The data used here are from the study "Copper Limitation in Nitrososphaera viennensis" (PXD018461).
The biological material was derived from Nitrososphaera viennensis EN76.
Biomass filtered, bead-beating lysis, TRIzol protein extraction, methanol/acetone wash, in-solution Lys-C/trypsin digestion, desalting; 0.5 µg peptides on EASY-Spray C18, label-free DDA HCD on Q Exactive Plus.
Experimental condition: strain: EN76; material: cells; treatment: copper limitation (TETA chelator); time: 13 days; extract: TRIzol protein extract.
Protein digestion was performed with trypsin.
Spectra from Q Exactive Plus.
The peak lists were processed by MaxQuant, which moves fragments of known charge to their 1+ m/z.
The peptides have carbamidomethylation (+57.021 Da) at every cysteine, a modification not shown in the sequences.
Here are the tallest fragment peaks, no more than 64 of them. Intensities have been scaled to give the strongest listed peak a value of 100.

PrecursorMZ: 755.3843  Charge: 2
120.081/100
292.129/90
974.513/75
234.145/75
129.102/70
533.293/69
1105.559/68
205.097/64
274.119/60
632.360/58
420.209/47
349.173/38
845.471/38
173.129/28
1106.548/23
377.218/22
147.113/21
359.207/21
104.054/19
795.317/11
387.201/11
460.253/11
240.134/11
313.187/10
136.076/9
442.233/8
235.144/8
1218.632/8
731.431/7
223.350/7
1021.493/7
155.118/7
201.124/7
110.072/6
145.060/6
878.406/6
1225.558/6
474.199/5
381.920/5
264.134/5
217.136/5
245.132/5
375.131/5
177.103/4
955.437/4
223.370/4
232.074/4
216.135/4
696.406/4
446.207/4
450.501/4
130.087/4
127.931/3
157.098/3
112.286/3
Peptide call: FGSLMENVVLADSK
Conf.: 99%
Lower-ranked matches: none found
Molecular formula: C66H108N16O22S
Error: -0.3 ppm
Explained intensity: 84%
Bonds covered: 12 of 13
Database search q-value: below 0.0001
Protein match: Phosphoenolpyruvate carboxykinase (ATP) (pckA, A0A060HP76)
Stretches of unproven order: F1-G2
Explained peaks:
- imm(F), 120.081
- b3, 292.129
- y9, 974.513
- y2, 234.145
- y1-H2O, 129.102
- y5, 533.293
- y10, 1105.559
- b2, 205.097
- b3-H2O, 274.119
- y6, 632.360
- y4, 420.209
- y3, 349.173
- y8, 845.471
- int(SL-CO), 173.129
- y1, 147.113
- imm(M), 104.054
- b4-H2O, 387.201
- int(NVV), 313.187
- y11, 1218.632
- y7, 731.431
- int(SL), 201.124
- int(GS), 145.060
- b8, 878.406
- int(MENV), 474.199
- a3, 264.134
- int(LM-CO), 217.136
- int(LM), 245.132
- int(MEN), 375.131
- a2, 177.103
- y2-H2O, 216.135
- y1-NH3, 130.087